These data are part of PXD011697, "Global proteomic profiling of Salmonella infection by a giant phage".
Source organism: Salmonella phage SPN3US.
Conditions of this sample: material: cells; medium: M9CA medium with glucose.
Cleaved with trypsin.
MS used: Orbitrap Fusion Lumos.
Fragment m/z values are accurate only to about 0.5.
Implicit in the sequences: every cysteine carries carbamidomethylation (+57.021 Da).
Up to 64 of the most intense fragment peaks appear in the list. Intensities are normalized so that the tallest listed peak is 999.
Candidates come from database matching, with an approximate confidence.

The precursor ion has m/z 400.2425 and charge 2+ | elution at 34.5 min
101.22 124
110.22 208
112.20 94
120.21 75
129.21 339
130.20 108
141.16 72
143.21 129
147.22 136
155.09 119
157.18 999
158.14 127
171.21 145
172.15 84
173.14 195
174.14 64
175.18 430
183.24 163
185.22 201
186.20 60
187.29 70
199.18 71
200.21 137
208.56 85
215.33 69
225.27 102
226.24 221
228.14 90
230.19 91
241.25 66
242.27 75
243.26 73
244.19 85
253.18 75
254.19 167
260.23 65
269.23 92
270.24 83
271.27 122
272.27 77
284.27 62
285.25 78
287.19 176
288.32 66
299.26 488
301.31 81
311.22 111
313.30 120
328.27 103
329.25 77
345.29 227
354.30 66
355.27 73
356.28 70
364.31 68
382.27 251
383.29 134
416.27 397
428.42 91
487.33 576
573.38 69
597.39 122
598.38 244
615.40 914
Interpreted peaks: a2 (157.18); y1 (175.18); b2 (185.22); y5²⁺ (244.19); a3 (285.25); b3 (313.30); y3-NH3 (328.27); y3 (345.29); y4 (416.27); y5 (487.33); a7 or y6-H2O (597.39); y6-NH3 (598.38); y6 (615.40)
Best hit: AIQAAGLR
Estimated probability: 0.99
Error: -0.9 ppm; Share of listed intensity explained: 43%; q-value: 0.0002